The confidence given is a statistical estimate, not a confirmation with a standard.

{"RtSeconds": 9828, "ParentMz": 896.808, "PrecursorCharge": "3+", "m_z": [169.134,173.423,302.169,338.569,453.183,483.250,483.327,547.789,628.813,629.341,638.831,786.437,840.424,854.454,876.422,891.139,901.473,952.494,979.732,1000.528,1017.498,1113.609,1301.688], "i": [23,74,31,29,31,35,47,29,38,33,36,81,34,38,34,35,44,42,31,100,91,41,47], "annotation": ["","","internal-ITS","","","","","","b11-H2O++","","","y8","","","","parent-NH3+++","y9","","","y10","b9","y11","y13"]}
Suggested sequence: EGRDFAEVIKEITSIVDGPISGEVK (strong, 90%)
Calculated mass: 2687.4018 Da
Intensity explained: 50%
Cleavages seen: 6 of 24
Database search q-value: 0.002
Precursor neutral mass: 2687.402 Da
Order taken from the database: E1-I9, K10-I12, T13-S14, G18-K25

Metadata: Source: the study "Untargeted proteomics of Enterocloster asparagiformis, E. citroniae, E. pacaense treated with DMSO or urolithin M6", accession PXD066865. The proteins were cleaved with trypsin. Instrument | Orbitrap Fusion.